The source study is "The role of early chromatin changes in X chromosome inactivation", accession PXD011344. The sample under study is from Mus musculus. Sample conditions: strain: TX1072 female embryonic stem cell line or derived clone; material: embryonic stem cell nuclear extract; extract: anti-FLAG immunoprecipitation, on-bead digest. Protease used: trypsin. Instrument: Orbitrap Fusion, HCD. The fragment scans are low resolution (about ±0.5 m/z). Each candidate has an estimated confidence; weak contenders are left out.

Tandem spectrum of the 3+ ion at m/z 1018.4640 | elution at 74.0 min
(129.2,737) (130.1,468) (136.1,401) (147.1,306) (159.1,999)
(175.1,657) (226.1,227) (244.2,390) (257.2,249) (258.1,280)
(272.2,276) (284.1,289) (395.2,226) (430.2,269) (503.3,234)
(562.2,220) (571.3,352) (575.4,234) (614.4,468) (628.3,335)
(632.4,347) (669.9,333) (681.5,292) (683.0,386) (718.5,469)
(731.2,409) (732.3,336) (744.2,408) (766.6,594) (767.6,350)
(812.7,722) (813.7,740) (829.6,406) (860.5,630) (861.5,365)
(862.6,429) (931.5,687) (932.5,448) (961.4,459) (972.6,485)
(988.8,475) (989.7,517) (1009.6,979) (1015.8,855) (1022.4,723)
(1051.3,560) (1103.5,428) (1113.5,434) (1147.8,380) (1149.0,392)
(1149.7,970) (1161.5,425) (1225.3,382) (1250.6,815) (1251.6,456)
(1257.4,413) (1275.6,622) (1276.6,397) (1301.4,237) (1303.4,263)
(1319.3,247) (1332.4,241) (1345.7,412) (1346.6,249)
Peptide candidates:
1. AGEKEVTDSWFWAGDVNTEAEVEEQAR [0.99]
PTMs: none
Formula: C132H193N35O49
Theoretical neutral mass: 3052.3686 Da
Intensity explained: 31%
Cleavages seen: 12 of 26
From protein: G-protein coupled receptor-associated sorting protein 1 (Gprasp1, Q5U4C1)
Precursor neutral mass: 3052.370 Da
Residues whose order the peaks leave open: A1-G2, K4-V6, T7-W10, W12-V16, T18-E19, E21-V22, E24-A26
Fragment assignments: 175.1 -> y1 +R, 503.3 -> y4 +EQA, 632.4 -> y5 +E, 860.5 -> y7 +EV, 931.5 -> y8 +A, 1161.5 -> y10 +TE, 1275.6 -> y11 +N, 129.2 -> b2 +AG, 258.1 -> b3 +E, 614.4 -> b6 +KEV, 1103.5 -> b10, 1250.6 -> b11 +F, 159.1 -> immonium W, 861.5 -> y7 isotope, 932.5 -> y8 isotope, 1251.6 -> b11 isotope, 1276.6 -> y11 isotope